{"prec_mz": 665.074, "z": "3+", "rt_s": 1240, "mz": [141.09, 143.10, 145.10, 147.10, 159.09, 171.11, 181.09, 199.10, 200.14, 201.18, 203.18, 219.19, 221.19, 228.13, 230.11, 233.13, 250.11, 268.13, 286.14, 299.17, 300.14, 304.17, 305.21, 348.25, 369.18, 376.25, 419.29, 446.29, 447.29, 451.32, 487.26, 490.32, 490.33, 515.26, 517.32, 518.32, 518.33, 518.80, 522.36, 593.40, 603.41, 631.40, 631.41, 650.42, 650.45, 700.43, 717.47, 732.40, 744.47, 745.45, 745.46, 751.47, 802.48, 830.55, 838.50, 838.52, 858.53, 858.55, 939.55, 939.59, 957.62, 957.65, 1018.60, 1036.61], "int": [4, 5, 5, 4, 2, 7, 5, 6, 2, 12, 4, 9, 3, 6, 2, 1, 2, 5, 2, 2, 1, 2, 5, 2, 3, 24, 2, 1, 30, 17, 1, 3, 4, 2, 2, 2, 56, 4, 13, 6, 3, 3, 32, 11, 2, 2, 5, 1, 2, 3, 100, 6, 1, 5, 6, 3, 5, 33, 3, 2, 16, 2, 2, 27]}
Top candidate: (+304.21)-AAALNIVPTSTGAAK(+304.21)
Match confidence: 99%
Not ruled out: none in contention
Chemical formula: C74[13C]14H153N23[15N]2O26
Matched intensity: 50%
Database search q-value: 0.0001
Neutral mass: 1992.200 Da
Ion assignments:
mz,ion
348.25,a1
376.25,b1
419.29,a2
447.29,b2
451.32,y1
490.33,a3
518.33,b3
518.80,y8²⁺
522.36,y2
593.40,y3
603.41,a4
631.41,b4
650.42,y4
745.45,b5
751.47,y5
838.50,y6
858.53,b6
939.55,y7
939.59,b7-H2O
957.62,b7
1018.60,y8-H2O
1036.61,y8

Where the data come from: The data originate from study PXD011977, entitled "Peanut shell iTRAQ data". Sample: Arachis hypogaea. Protease used: trypsin. Spectra were acquired on TripleTOF 5600.